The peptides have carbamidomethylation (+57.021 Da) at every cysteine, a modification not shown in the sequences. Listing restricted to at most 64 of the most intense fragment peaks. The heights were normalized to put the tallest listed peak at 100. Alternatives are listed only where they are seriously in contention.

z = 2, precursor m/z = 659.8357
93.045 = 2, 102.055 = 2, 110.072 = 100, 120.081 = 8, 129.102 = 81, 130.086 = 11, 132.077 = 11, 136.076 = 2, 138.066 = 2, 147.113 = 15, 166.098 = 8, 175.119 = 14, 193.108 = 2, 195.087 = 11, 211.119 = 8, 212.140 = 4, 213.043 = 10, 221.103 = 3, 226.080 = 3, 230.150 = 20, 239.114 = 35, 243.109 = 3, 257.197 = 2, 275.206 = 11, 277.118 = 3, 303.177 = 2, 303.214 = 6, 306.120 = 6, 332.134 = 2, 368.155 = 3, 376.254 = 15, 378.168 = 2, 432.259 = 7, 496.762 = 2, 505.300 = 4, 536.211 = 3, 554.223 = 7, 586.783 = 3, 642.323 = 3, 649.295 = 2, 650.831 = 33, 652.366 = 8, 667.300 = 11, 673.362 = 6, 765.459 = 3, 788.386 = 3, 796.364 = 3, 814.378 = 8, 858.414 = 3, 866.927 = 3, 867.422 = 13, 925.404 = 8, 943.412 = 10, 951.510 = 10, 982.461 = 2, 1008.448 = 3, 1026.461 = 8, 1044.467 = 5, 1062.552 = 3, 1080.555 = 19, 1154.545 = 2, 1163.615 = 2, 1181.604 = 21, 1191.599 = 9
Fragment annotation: 147.113 -> y1 +K | 275.206 -> y2 +K | 376.254 -> y3 +T | 505.300 -> y4 +E | 652.366 -> y5 +F | 765.459 -> y6 +I | 951.510 -> y8 +GE | 1080.555 -> y9 +E | 1181.604 -> y10 +T | 239.114 -> b2 +HT | 368.155 -> b3 +E | 554.223 -> b5 +GE | 667.300 -> b6 +I | 814.378 -> b7 +F | 943.412 -> b8 +E | 1044.467 -> b9 +T | 586.783 -> b10²⁺ +K | 129.102 -> y1-H2O | 130.086 -> y1-NH3 | 257.197 -> y2-H2O | 1062.552 -> y9-H2O | 221.103 -> b2-H2O | 536.211 -> b5-H2O | 649.295 -> b6-H2O | 796.364 -> b7-H2O | 925.404 -> b8-H2O | 1026.461 -> b9-H2O | 1154.545 -> b10-H2O | 211.119 -> a2 | 650.831 -> precursor-H2O²⁺ | 212.140 -> internal TK-H2O | 230.150 -> internal TK | 277.118 -> internal FE | 378.168 -> internal FET | 102.055 -> E immonium | 110.072 -> H immonium | 120.081 -> F immonium
Peptide: HTEGEIFETKK - very strong, 99%
Precursor mass error: +0.3 ppm | Matched intensity: 78% | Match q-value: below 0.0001 | Protein match: Large ribosomal subunit protein eL6 (DPMN_010615, A0A9D4RZ92) | Species: Dreissena polymorpha | Neutral mass: 1317.657 Da

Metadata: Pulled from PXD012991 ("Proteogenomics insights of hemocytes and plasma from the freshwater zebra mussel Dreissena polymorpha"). Sample species: Dreissena polymorpha. Protease for the digest: trypsin. Instrument for these spectra: Q Exactive.